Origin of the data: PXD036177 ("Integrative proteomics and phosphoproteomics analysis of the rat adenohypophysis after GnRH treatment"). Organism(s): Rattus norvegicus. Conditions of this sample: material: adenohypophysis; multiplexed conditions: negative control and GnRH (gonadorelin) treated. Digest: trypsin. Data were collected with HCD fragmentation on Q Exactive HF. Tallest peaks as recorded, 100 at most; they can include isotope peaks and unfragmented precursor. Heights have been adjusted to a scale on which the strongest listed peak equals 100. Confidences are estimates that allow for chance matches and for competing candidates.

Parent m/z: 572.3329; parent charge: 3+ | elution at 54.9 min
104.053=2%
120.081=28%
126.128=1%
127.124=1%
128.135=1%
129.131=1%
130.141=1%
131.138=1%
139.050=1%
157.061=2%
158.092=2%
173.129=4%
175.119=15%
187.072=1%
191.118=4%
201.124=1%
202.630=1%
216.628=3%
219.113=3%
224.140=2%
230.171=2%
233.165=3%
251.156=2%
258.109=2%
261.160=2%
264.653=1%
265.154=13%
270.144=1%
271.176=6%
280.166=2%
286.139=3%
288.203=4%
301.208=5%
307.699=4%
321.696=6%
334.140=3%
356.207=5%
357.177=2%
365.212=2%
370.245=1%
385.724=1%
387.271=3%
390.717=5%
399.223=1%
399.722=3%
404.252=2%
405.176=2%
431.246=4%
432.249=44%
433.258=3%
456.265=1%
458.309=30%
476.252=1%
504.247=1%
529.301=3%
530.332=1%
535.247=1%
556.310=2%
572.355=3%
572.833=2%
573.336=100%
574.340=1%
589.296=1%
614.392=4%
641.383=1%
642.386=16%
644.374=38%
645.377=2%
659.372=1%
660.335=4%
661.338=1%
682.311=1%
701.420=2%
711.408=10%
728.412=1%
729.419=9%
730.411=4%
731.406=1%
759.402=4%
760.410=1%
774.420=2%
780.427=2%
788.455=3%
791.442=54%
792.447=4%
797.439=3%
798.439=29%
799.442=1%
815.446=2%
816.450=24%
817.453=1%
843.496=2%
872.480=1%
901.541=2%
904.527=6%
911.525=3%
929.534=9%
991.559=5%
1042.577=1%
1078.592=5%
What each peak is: 175.12: y1, 530.33: y4, 659.37: y5, 730.41: y6, 843.50: y7, 301.21: b1, 589.30: b4, 660.34: b5, 759.40: b6, 872.48: b7, 158.09: y1-NH3, 731.41: a6, 230.17: intact tag, 126.13: reporter, 127.12: reporter, 128.14: reporter, 129.13: reporter, 130.14: reporter, 131.14: reporter, 661.34: b5 isotope, 760.41: b6 isotope
Best candidate: [TMT6plex]-AAC[Carbamidomethyl]GAVLLAELLER
Assignment confidence: 85%
Other candidates: another sequence or form (prob. 15%)
Precursor mass error: +6.9 ppm | Cleavages seen: 9 of 13 | Protein: Solute carrier family 15 member 4 (Slc15a4, O09014) | Measured neutral mass: 1713.977 Da | Order not shown by the fragments: A2-G4, L11-E13